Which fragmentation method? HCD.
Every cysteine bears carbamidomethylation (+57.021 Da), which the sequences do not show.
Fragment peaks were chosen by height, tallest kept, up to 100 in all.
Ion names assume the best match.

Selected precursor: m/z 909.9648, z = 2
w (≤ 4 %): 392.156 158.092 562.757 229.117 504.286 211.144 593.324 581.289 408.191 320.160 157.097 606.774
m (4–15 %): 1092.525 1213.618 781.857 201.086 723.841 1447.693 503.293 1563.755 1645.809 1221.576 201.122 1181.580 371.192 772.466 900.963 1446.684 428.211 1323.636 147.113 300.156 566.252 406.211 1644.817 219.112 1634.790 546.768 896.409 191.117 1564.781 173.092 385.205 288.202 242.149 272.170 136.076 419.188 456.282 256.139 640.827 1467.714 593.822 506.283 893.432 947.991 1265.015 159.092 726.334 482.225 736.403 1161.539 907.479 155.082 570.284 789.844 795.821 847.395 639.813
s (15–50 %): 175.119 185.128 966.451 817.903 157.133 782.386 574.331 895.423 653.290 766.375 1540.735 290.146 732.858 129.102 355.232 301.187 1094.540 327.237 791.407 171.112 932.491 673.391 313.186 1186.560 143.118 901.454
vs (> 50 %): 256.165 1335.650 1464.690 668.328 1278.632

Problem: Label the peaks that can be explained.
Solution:
175.119: y1 +R
290.146: y2 +D
419.188: y3 +E
566.252: y4 +F
653.290: y5 +S
766.375: y6 +I
895.423: y7 +E
966.451: y8 +A
1094.540: y9 +K
1181.580: y10 +S
1278.632: y11 +P
639.813: y11++
1335.650: y12 +G
668.328: y12++
1464.690: y13 +E
732.858: y13++
1563.755: y14 +V
782.386: y14++
1634.790: y15 +A
817.903: y15++
185.128: b2 +AI
256.165: b3 +A
355.232: b4 +V
1644.817: b16
158.092: y1-NH3
1446.684: y13-H2O
723.841: y13-H2O++
907.479: b10-NH3
157.133: a2
327.237: a4
900.963: parent-H2O++
901.454: parent-NH3++
143.118: AV-CO internal
155.082: GP internal
171.112: AV internal
173.092: AE-CO internal
201.086: AE internal
201.122: IS internal
229.117: VE internal
300.156: AVE internal
313.186: PSK internal
1645.809: b16 isotope

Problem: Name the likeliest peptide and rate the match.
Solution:
- AIAVEGPSKAEISFEDR - confident, 99%

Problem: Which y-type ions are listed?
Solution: y1, y2, y3, y4, y5, y6, y7, y8, y9, y10, y11, y12, y13, y14 and y15.

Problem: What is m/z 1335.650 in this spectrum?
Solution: m/z 1335.650 is identified as y12, representing the last 12 residues (GPSKAEISFEDR), charge 1+.

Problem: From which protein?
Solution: Filamin-A (FLNA, P21333), residues 2272 to 2288.